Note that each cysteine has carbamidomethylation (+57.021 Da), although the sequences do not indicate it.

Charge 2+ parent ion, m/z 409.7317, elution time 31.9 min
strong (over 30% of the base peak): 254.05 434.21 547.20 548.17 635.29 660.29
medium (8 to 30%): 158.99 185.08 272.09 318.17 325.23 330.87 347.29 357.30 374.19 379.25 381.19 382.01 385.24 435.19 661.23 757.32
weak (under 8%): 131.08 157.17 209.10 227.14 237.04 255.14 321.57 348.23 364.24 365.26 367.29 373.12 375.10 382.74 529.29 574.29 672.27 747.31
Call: ASLLSAEK
Probability correct: 99%
Runners-up: none found
Elemental formula: C35H63N9O13
Calculated mass: 817.4545 Da
Mass error: -6.9 ppm
Matched intensity: 71%
Backbone bonds with an ion: 6 of 7
Protein's organism: Pseudomonas putida
Neutral mass: 817.449 Da
Order not fixed by the main ion series: A6-E7
Annotation:
| m/z | ion |
|---|---|
| 131.08 | a2 |
| 158.99 | b2 |
| 254.05 | b3-H2O |
| 272.09 | b3 |
| 330.87 | y6²⁺ |
| 347.29 | y3 |
| 367.29 | b4-H2O |
| 374.19 | y7²⁺ |
| 385.24 | b4 |
| 434.21 | y4 |
| 435.19 | y4 13C |
| 529.29 | y5-H2O |
| 547.20 | y5 |
| 548.17 | y5 13C |
| 660.29 | y6 |
| 661.23 | y6 13C |
| 672.27 | b7 |
| 747.31 | y7 |

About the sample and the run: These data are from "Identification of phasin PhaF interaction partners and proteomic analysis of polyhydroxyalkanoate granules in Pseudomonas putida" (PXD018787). The origin of the sample is Pseudomonas putida KT2440. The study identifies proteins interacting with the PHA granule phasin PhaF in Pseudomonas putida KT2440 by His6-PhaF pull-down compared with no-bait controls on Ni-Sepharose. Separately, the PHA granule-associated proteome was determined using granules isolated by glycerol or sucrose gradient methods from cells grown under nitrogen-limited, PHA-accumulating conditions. Experimental condition: strain: KT2440; material: PHA granules; medium: M63 nitrogen-limited minimal medium with 15 mM sodium octanoate; time: 24 hours; extract: glycerol gradient granule isolation. Digestion was done with trypsin. The measurements used LTQ Orbitrap Velos as the mass spectrometer and CID for fragmentation. Fragment m/z values are accurate only to about 0.5.